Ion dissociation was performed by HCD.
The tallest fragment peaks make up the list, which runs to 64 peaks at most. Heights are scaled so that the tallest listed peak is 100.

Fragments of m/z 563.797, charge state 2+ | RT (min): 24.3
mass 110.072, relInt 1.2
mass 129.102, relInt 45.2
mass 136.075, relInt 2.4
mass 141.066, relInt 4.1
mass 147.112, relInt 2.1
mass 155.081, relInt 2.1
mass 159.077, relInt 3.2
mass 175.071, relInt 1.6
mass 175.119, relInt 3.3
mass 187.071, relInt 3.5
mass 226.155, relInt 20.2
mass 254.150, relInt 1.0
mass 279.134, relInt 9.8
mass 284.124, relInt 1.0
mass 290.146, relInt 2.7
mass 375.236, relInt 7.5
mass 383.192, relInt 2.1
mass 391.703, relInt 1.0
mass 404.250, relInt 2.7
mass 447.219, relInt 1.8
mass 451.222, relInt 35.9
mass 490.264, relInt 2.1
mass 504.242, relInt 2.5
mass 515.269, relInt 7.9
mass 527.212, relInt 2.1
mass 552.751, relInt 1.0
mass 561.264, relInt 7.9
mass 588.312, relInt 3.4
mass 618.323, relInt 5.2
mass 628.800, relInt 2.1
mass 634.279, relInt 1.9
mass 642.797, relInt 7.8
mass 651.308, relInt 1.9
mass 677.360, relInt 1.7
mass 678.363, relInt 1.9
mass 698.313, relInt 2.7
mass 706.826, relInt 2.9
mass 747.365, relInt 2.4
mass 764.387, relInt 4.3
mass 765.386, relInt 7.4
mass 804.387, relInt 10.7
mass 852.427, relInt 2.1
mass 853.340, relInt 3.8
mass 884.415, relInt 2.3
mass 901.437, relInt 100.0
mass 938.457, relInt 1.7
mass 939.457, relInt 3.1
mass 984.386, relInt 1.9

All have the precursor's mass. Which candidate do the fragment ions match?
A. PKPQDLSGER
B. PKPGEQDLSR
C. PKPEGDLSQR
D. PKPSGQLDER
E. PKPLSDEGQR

Choice B (PKPGEQDLSR).

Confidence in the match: firm
Fragment matches: 155.08 internal-PG, 159.08 internal-GE-CO, 175.12 y1, 187.07 internal-GE, 226.16 b2, 284.12 internal-PGE, 375.24 y3, 451.22 y8 2+, 490.26 y4, 515.27 y9 2+, 527.21 internal-PGEQD, 618.32 y5, 747.37 y6, 804.39 y7, 884.42 y8-NH3, 901.44 y8